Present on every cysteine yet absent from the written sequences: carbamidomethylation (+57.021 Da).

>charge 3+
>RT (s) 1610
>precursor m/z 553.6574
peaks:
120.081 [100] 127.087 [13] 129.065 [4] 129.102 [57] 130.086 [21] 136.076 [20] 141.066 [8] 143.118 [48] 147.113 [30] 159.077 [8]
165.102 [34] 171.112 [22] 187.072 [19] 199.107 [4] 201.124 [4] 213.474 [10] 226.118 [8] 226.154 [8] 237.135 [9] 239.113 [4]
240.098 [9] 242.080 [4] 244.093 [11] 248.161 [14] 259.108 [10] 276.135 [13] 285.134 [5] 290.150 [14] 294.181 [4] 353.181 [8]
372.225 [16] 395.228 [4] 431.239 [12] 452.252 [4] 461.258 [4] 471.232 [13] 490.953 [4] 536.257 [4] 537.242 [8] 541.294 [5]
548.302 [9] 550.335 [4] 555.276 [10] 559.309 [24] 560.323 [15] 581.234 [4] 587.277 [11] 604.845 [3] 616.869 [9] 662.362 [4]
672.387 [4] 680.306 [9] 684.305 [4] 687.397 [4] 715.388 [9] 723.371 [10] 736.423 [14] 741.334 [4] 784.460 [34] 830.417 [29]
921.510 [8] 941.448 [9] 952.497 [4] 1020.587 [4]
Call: AVQQIVVHPKPVSEK (prob. 99%)
Formula: C75H127N21O21
Error: -0.7 ppm
Intensity explained: 37%
Bond coverage: 9 of 14
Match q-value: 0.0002
Precursor neutral mass: 1657.950 Da
Stretches of unproven order: A1-V2, P11-E14
Peak annotations: 129.102 -> y1-H2O; 130.086 -> y1-NH3; 143.118 -> a2; 147.113 -> y1; 171.112 -> b2; 452.252 -> y8-H2O^2; 461.258 -> y8^2; 541.294 -> y5-H2O; 559.309 -> y5; 560.323 -> y10^2; 616.869 -> y11^2; 672.387 -> y12-NH3^2; 687.397 -> y6; 736.423 -> y13-NH3^2; 784.460 -> y7; 921.510 -> y8; 1020.587 -> y9

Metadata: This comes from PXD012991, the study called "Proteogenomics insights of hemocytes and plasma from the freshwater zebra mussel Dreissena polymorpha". Sample source (organism): Dreissena polymorpha. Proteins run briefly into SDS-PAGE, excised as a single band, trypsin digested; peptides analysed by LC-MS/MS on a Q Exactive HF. Proteolytic enzyme: trypsin.